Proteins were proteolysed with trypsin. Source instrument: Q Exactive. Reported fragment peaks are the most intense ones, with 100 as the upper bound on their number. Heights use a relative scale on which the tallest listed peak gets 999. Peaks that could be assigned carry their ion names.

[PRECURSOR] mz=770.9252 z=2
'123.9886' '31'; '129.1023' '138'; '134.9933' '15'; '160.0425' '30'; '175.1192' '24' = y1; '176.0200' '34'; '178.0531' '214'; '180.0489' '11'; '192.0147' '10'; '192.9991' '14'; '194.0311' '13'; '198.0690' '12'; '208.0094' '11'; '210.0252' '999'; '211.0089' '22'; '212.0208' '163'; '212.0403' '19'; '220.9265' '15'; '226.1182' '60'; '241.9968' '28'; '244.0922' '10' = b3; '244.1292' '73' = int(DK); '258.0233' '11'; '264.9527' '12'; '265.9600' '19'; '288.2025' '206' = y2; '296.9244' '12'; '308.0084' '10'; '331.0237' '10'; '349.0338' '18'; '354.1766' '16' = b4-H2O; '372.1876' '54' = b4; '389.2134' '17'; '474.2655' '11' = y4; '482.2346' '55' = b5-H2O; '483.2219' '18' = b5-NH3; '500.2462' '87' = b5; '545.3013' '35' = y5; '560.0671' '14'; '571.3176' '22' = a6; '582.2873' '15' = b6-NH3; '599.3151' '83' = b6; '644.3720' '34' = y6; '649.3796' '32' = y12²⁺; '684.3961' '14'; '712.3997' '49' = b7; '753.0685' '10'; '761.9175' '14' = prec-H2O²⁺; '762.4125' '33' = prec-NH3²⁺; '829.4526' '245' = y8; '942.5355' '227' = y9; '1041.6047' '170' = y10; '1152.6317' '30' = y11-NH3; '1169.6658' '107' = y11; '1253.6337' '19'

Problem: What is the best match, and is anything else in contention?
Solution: GADKQVIGQVAADLR
Match probability: 99%

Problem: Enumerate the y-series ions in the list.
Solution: y1, y2, y4, y5, y6, y8, y9, y10, y11 and y12.

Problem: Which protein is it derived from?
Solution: Large ribosomal subunit protein uL6 (rplF, P0AG57), residues 135 to 149.

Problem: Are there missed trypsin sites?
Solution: Missed sites: 1, after K4.

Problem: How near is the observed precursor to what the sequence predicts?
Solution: Taking 770.9257 as the calculated m/z, the error equals -0.7 ppm.